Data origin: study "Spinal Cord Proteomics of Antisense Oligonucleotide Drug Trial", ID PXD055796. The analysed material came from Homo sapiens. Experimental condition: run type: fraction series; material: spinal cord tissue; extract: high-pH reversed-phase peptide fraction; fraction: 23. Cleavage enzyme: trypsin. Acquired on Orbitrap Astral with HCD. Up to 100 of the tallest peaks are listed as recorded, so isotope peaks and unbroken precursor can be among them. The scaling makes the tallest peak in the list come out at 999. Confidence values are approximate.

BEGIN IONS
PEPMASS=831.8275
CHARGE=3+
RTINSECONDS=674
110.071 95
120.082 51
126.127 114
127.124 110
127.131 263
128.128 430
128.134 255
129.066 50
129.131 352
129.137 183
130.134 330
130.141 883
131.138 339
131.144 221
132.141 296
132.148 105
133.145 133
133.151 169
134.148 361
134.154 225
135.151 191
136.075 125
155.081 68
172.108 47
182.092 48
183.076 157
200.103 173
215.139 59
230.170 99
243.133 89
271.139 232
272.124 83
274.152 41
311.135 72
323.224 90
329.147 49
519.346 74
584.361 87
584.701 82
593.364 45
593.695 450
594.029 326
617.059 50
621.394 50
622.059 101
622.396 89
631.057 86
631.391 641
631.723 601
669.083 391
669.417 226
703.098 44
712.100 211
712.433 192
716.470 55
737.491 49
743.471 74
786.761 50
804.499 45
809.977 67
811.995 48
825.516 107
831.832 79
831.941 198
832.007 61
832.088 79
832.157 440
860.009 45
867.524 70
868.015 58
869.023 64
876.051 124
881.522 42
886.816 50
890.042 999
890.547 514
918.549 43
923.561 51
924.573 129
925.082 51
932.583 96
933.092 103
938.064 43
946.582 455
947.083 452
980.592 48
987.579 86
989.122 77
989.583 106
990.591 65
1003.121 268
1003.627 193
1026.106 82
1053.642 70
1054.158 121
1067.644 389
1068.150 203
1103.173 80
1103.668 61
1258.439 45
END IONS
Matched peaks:
716.47 b8++
825.52 b10++ +AF
890.04 b11++ +E
946.58 b12++ +L
1003.12 b13++ +L
1067.64 b14++ +E
1103.17 b15++ +A
271.14 y3-H2O
272.12 y3-NH3
743.47 b9-NH3++
881.52 b11-NH3++
938.06 b12-NH3++
831.83 precursor+++
311.14 internal EAQ-H2O
329.15 internal EAQ
120.08 imm(F)
126.13 tag reporter
127.12 tag reporter
127.13 tag reporter
128.13 tag reporter
128.13 tag reporter
129.13 tag reporter
129.14 tag reporter
130.13 tag reporter
130.14 tag reporter
131.14 tag reporter
131.14 tag reporter
132.14 tag reporter
132.15 tag reporter
133.15 tag reporter
133.15 tag reporter
134.15 tag reporter
134.15 tag reporter
135.15 tag reporter
890.55 b11++ 13C
947.08 b12++ 13C
1003.63 b13++ 13C
1068.15 b14++ 13C
1103.67 b15++ 13C
Match: (tmtpro)-K(tmtpro)GIIRPGTAFELLEAQAA
Confidence in the match: high
Modifications: a TMTpro tag on the N-terminus and a TMTpro tag on K1
Chemical formula: C101[13C]14H191N25[15N]4O31
Calculated mass: 2492.4612 Da
Explained intensity: 56%
Bonds covered: 7 of 17
Source protein: Plectin (PLEC, Q15149)
Organism: Homo sapiens
Precursor neutral mass: 2492.461 Da
Order not shown by the fragments: K1-T8, A9-F10, Q16-A18